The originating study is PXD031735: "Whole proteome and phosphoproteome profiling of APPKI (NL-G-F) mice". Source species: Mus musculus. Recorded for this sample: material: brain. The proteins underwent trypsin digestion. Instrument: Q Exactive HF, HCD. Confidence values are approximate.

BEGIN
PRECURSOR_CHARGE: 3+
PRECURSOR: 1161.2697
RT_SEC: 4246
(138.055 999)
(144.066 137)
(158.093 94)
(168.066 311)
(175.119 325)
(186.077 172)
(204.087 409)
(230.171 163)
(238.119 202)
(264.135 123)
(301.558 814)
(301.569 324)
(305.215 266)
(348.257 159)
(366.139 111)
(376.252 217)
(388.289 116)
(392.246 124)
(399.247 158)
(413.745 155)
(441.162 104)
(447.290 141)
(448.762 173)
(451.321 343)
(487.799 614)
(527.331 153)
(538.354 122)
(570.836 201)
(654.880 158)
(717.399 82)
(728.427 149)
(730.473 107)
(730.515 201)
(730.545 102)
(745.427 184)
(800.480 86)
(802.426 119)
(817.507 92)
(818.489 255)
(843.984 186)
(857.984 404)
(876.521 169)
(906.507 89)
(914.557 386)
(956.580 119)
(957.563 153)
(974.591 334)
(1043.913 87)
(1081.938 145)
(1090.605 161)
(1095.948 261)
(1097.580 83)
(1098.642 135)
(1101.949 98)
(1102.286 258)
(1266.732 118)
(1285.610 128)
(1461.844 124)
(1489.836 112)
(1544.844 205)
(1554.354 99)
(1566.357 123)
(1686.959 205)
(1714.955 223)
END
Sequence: (+304.21)-AATATRPPGPPPAPQPPS(+79.97)PAPS(+79.97)PPPRPALAR
Probability: 0.90
Monoisotopic mass: 3480.7757 Da
Share of listed intensity explained: 33%
Source protein: Proline-rich AKT1 substrate 1 (Akt1s1, Q9D1F4)
Residues: 71-101
Protein's organism: Mus musculus
Residues the ladder does not order: T3-R6, P7-A13, P14-Q15, P17-S22, P23-R26, P27-A30
Peak assignments:
158.093 → y1-NH3
175.119 → y1
305.215 → tag ion
348.257 → a1
376.252 → b1
447.290 → b2
487.799 → y9++
527.331 → y5
570.836 → y11-H3PO4++
654.880 → y13-H3PO4++
745.427 → b13++
857.984 → b15++
876.521 → b6
906.507 → b16++
957.563 → y9-NH3
974.591 → y9
1461.844 → a13
1489.836 → b13
1686.959 → a15
1714.955 → b15